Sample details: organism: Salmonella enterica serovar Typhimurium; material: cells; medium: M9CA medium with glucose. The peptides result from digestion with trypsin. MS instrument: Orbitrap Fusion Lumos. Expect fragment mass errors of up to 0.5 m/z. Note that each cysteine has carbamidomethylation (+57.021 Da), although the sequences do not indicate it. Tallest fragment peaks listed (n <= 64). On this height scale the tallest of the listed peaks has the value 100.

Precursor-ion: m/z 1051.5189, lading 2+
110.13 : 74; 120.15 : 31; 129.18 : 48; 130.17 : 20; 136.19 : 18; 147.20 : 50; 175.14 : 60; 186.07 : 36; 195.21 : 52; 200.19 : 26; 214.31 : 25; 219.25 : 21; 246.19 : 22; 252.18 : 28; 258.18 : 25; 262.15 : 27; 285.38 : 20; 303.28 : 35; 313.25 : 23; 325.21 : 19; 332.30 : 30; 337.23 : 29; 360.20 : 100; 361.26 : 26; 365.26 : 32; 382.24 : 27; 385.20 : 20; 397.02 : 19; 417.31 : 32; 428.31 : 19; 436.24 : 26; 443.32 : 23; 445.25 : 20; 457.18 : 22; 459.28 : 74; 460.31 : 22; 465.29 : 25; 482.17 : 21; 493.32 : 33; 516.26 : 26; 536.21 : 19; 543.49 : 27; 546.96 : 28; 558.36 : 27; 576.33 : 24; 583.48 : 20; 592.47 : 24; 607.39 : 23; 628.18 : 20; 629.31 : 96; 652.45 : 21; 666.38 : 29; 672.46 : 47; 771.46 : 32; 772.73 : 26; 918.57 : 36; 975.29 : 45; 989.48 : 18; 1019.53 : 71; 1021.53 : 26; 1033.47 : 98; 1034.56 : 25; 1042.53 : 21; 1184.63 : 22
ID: HGGLQM[+15.9949]SDQDVFVNVVGGVK - 0.99
Molecular formula: C90H144N26O30S; Error: -1.4 ppm; Explained intensity: 40%; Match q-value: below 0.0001
Fragment annotation:
ion	m/z
y1	147.20
y2	246.19
y3	303.28
y4	360.20
y5	459.28
y6	558.36
y7	672.46
y8	771.46
y9	918.57
b2	195.21
b3	252.18
b4	365.26
b5	493.32
b10++	543.49
b11	1184.63
b12++	666.38
y1-H2O	129.18
a4	337.23
a5	465.29
precursor-H2O++	1042.53
imm(F)	120.15
y4 iso1	361.26
y5 iso1	460.31